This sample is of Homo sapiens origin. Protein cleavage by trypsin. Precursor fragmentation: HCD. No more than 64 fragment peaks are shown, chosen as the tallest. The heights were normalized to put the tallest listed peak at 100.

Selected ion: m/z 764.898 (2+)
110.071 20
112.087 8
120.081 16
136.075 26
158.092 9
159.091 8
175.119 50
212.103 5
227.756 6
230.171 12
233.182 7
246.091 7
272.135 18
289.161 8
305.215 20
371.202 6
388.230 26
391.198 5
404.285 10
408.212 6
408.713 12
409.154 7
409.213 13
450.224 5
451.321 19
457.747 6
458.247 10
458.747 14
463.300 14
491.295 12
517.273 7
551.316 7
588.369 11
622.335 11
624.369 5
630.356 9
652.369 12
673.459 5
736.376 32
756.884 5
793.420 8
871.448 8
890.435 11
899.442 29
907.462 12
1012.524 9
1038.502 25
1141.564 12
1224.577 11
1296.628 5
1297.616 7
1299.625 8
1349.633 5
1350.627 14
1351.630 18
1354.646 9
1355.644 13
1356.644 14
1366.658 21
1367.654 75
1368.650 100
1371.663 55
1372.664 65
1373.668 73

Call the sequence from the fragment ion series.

The precursor at m/z 764.898 with charge 2+ has a neutral mass of 1527.781 Da.

y series, C-terminal end first, starting from the mass of water plus a proton (19.018):
y1 175.119: +156.101 = R
y2 289.161: +114.042 = N
y3 388.230: +99.069 = V
y4 517.273: +129.043 = E
y5 630.356: +113.083 = L/I
y6 793.420: +163.064 = Y
y7 907.462: +114.042 = N
y8 1038.502: +131.040 = M
From the final y ion to the full peptide (MH+): 490.29 = W with the terminal +304.21

b series, N-terminal residue first, counted from a proton (1.007):
b1 491.295: +490.288 = W with the terminal +304.21
b2 622.335: +131.040 = M
b3 736.376: +114.041 = N
b4 899.442: +163.066 = Y
b5 1012.524: +113.082 = L/I
b6 1141.564: +129.040 = E
Beyond the last b ion, up to the whole peptide (MH+, less water): 369.21 = a gap (residues unknown)

Peptide: (tmtpro)-WMNYLEVNR | calculated mass: 1527.783 Da. The mass differences alone cannot distinguish L from I.

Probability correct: 0.99
Explained peaks:
112.087	immonium R-17
136.075	immonium Y
158.092	y1-17
159.091	immonium W
175.119	y1
272.135	y2-17
289.161	y2
305.215	intact tag
371.202	y3-17
388.230	y3
391.198	internal NYL
409.154	internal MNY
463.300	a1
491.295	b1
517.273	y4
622.335	b2
630.356	y5
736.376	b3
793.420	y6
871.448	a4
890.435	y7-17
899.442	b4
907.462	y7
1012.524	b5
1038.502	y8
1141.564	b6